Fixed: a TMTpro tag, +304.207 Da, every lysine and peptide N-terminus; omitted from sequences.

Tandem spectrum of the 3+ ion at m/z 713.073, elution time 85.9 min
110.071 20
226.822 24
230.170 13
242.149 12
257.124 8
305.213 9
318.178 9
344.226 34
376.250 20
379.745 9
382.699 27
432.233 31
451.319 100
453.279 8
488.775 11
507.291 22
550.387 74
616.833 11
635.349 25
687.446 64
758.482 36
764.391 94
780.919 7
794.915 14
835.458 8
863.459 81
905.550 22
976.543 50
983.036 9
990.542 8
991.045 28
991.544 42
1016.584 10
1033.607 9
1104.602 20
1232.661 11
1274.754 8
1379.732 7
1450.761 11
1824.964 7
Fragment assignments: y1 = 451.319, b4 = 764.391, b5 = 863.459, y2 = 550.387, y3 = 687.446, b6 = 976.543, y4 = 758.482, y3^2 = 344.226, b3 = 635.349, b2 = 507.291, y5 = 905.550, b7 = 1104.602, imm H = 110.071, b1 = 376.250, int. LQ = 242.149, b8 = 1232.661, b10 = 1450.761, y6-NH3 = 1016.584, y6 = 1033.607, cleaved tag = 305.213, y4^2 = 379.745, y5^2 = 453.279, y8 = 1274.754, int. QQ = 257.124, b9 = 1379.732
Candidate: AMQEVLQQFAHVK
Certainty: confident, 99%
Modifications: only the fixed ones; Elemental formula: C84[13C]14H159N21[15N]4O25S; Theoretical neutral mass: 2136.2011 Da; Intensity explained: 75%; Backbone bonds with an ion: 12 of 12

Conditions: The digestion used trypsin. Instrument = Orbitrap Fusion Lumos.